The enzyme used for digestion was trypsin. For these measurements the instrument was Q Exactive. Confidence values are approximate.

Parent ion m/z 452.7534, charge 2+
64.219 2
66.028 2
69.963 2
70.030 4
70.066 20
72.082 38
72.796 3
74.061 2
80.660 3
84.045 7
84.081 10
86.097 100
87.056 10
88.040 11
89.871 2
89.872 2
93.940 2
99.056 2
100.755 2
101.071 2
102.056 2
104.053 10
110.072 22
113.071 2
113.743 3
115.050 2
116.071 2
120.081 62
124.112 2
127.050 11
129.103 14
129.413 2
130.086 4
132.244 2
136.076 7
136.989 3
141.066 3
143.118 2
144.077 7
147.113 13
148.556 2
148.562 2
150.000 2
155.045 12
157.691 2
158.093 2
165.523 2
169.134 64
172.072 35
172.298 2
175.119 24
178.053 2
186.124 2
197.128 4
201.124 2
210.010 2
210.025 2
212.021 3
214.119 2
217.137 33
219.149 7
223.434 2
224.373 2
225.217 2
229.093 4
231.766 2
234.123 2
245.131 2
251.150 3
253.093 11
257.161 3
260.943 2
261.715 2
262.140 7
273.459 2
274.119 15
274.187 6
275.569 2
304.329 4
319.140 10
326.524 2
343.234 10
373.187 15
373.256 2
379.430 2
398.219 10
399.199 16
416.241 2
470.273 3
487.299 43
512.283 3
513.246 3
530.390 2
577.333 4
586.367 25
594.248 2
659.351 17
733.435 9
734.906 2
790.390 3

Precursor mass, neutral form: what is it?
Subtract 1.00728 from the m/z and multiply the result by 2: 903.492 Da.

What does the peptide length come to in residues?
The peptide is 8 residues long.

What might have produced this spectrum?
- GNFVNVVR	high, 99%

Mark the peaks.
72.082 Imm-V, 87.056 Imm-N, 120.081 Imm-F, 144.077 a2+, 155.045 b2-NH3+, 158.093 y1-NH3+, 172.072 b2+, 175.119 y1+, 257.161 y2-NH3+, 274.187 y2+, 319.140 b3+, 373.256 y3+, 470.273 y4-NH3+, 487.299 y4+, 586.367 y5+, 733.435 y6+